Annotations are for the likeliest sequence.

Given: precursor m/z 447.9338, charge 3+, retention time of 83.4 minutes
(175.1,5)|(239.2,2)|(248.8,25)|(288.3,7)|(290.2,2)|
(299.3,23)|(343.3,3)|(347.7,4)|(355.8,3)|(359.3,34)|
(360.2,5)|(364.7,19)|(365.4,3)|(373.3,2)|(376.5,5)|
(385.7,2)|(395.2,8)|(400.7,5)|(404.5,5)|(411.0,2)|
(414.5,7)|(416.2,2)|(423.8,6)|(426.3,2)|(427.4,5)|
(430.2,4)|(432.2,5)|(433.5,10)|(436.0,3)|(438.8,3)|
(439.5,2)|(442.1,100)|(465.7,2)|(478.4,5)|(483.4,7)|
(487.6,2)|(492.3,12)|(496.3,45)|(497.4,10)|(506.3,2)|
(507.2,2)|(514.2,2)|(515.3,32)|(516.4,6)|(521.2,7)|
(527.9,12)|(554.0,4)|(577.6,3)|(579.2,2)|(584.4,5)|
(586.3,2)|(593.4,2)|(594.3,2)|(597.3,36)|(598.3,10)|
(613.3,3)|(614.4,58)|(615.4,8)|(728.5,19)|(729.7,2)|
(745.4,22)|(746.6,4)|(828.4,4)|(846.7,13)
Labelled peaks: 442.1 [prec-H2O 3+]; 614.4 [b4]; 496.3 [y4]; 597.3 [y5]; 359.3 [y3]; 515.3 [b3]; 248.8 [y4 2+]; 299.3 [y5 2+]; 745.4 [b5]; 364.7 [y6 2+]; 728.5 [y6]; 846.7 [b6]; 527.9 [b8 2+]; 492.3 [b7 2+]; 598.3 [y5 13C]; 615.4 [b4 13C]; 288.3 [y2]; 516.4 [b3 13C]; 423.8 [b6 2+]; 584.4 [b9 2+]; 360.2 [y3 13C]; 175.1 [y1]; 746.6 [b5 13C]; 343.3 [b1]
Proposed sequence: (tmt)-LTAVMTHALR (almost certain, 99%)
Molecular formula: C56[13C]4H105N16[15N]O15S
Monoisotopic mass: 1340.7801 Da
Mass error: -0.4 ppm
Explained intensity: 77%
Bonds covered: 8 of 9
Protein's organism: Paratrimastix pyriformis
Order not fixed by the main ion series: T2-A3

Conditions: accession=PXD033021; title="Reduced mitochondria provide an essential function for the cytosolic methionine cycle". Source species: Paratrimastix pyriformis. Experimental condition: material: cells; tmt channels: differential centrifugation subcellular fractions (LOPIT). The digestion used trypsin. Instrument = Orbitrap Fusion; fragmentation = CID. Fragment masses are of low resolution, good to about 0.5 m/z.